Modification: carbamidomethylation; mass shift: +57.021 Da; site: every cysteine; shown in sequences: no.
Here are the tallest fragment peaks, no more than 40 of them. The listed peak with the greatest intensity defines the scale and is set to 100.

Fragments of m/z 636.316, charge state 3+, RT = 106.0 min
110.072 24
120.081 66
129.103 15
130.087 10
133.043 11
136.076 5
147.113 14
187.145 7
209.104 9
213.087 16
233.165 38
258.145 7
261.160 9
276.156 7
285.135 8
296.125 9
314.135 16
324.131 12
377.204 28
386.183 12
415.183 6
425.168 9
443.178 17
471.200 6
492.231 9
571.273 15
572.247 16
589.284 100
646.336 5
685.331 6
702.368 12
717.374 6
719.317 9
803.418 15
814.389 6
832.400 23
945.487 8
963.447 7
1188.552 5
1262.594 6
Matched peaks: {"147.113": "y1+ +K", "803.418": "y8+", "129.103": "y1-H2O+", "130.087": "y1-NH3+"}
Proposed peptide: EGSMMLQIDVDTVNGGLK
Certainty: 60%
Runners-up: GEHLLHEPMEDSKKEK 15%
The fragments do not clearly separate these candidates.
Measured neutral mass: 1905.926 Da

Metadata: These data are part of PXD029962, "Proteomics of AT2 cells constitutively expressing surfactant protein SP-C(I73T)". The sample derives from Mus musculus. The sample: strain: C57BL/6J; material: isolated lung alveolar type 2 cells; genotype: Sftpc I73T knock-in (I73T/CreERT). Protein digestion was performed with trypsin. The fragmentation method was HCD, and the measurements were made on Q Exactive HF.